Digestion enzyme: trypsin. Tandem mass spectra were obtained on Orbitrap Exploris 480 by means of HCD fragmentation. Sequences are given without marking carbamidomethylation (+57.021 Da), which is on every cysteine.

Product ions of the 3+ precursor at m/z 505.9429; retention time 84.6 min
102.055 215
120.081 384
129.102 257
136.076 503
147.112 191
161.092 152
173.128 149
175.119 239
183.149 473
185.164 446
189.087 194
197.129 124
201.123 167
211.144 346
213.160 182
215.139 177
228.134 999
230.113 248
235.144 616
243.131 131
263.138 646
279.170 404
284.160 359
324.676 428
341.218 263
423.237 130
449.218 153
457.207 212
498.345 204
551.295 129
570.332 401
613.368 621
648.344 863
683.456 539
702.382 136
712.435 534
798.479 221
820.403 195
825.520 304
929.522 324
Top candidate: IANVLEEVPQTFR
Est. probability: 90%
Competing matches: -
Formula: C68H110N18O21 | Monoisotopic mass: 1514.8093 Da | Precursor error: -1.6 ppm | Bonds covered: 4 of 12 | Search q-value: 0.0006 | Order not fixed by the main ion series: I1-V8, T11-F12
Ions assigned:
102.055 215 immonium E
120.081 384 immonium F
129.102 257 ?
136.076 503 ?
147.112 191 ?
161.092 152 ?
173.128 149 ?
175.119 239 y1
183.149 473 ?
185.164 446 ?
189.087 194 ?
197.129 124 ?
201.123 167 ?
211.144 346 ?
213.160 182 ?
215.139 177 ?
228.134 999 ?
230.113 248 ?
235.144 616 ?
243.131 131 ?
263.138 646 ?
279.170 404 ?
284.160 359 ?
324.676 428 y5^2
341.218 263 ?
423.237 130 y3
449.218 153 ?
457.207 212 ?
498.345 204 ?
551.295 129 y4
570.332 401 ?
613.368 621 ?
648.344 863 y5
683.456 539 ?
702.382 136 ?
712.435 534 ?
798.479 221 ?
820.403 195 ?
825.520 304 ?
929.522 324 ?